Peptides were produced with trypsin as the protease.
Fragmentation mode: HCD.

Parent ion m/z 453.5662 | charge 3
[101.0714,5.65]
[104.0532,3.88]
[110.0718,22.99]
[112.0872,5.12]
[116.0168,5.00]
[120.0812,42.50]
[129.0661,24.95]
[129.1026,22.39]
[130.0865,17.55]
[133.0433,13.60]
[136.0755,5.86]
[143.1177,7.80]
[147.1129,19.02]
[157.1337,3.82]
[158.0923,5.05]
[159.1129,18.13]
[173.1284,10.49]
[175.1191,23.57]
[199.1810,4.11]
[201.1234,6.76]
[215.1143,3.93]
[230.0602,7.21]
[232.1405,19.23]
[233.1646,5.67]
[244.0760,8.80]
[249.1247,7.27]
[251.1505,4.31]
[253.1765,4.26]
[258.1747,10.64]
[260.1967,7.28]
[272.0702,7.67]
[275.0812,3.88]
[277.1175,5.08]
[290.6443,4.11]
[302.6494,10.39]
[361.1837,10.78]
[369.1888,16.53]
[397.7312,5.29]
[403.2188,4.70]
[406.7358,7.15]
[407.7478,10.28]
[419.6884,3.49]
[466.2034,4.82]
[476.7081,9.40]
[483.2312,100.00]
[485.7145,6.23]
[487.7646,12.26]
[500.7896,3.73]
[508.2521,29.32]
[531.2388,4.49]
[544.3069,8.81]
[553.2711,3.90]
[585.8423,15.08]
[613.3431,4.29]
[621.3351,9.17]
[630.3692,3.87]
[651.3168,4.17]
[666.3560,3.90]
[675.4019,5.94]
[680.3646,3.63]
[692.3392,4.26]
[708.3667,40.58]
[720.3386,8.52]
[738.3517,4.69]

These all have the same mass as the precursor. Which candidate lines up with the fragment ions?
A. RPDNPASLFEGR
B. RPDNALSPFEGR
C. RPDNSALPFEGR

Pick A, RPDNPASLFEGR. Matched b and y ion counts: 12 for A, 9 for B and 7 for C.

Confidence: 99%
Fragment assignments: immonium R-NH3 = 112.0872, immonium F = 120.0812, y(1)-NH3 = 158.0923, int. SL-CO = 173.1284, y(1) = 175.1191, int. SL = 201.1234, y(2)-NH3 = 215.1143, y(2) = 232.1405, int. FE-CO = 249.1247, int. FE = 277.1175, b(5)^2 = 290.6443, y(3) = 361.1837, b(3) = 369.1888, b(4)-NH3 = 466.2034, b(4) = 483.2312, y(4) = 508.2521, y(10)^2 = 553.2711, y(5) = 621.3351, b(6) = 651.3168, y(6) = 708.3667, b(7)-H2O = 720.3386, b(7) = 738.3517